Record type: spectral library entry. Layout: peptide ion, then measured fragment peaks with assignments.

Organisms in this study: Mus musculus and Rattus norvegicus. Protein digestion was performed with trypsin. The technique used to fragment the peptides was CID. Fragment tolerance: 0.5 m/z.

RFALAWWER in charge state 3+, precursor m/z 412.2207
	130.1 -> I=2.38
	132.1 -> I=4.16
	159.0 -> I=18.47 [imm. W]
	170.1 -> I=2.24
	187.0 -> I=12.34
	201.1 -> I=2.83
	229.1 -> I=1.99
	230.1 -> I=1.94
	237.1 -> I=10.31
	245.6 -> I=12.70 [y3++]
	247.9 -> I=5.07
	258.0 -> I=6.50
	280.0 -> I=7.89 [b5++]
	293.9 -> I=1.94
	304.1 -> I=24.30 [y2+ or b2+]
	330.1 -> I=17.57 [y4-NH3++ or y4-H2O++]
	338.6 -> I=74.76 [y4++]
	352.1 -> I=1.93
	359.1 -> I=6.13
	366.2 -> I=1.62
	373.2 -> I=49.46 [b6++]
	374.1 -> I=15.62
	375.2 -> I=9.00
	376.1 -> I=2.66
	383.9 -> I=4.87
	452.2 -> I=9.03
	466.2 -> I=10.24 [y7++ or b7++]
	472.2 -> I=1.81
	473.7 -> I=1.91
	488.3 -> I=49.05 [b4+]
	490.2 -> I=95.36 [y3+]
	530.5 -> I=4.75
	559.3 -> I=100.00 [b5+]
	561.0 -> I=2.81
	593.3 -> I=2.81
	594.3 -> I=7.69
	676.3 -> I=27.51 [y4+]
	709.4 -> I=2.27
	745.4 -> I=16.54 [b6+]
	747.4 -> I=2.67 [y5+]
Confidence: confident